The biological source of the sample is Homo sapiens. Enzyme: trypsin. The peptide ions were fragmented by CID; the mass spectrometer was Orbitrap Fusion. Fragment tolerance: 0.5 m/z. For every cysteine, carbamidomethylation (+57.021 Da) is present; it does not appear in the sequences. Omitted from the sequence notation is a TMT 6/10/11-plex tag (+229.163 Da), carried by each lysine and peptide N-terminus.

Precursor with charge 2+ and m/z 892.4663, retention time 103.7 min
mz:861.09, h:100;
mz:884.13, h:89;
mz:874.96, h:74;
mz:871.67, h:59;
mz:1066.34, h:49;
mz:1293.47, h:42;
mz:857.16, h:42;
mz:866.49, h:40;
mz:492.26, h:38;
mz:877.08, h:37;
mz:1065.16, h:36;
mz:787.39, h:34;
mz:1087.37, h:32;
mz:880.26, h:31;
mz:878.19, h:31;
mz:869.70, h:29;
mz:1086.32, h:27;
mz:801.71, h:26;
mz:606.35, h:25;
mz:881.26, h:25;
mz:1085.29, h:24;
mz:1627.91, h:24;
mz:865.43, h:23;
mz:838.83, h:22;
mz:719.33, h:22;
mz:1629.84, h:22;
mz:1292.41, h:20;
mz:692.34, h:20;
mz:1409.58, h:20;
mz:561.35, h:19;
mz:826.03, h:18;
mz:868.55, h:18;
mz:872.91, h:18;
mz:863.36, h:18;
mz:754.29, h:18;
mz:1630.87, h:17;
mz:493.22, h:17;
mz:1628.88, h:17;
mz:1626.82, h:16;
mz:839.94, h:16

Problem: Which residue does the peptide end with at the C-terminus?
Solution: Lysine, written K.

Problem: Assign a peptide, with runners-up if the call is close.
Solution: FDNIGMNAMANK
Match confidence: 0.99
Competing matches: none

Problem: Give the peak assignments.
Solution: 561.35 y3 | 692.34 y4 | 877.08 y6 | 1065.16 y8 | 1292.41 y10 | 492.26 b2 | 606.35 b3 | 719.33 b4 | 493.22 b2 13C

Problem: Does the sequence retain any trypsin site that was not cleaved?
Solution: No missed sites.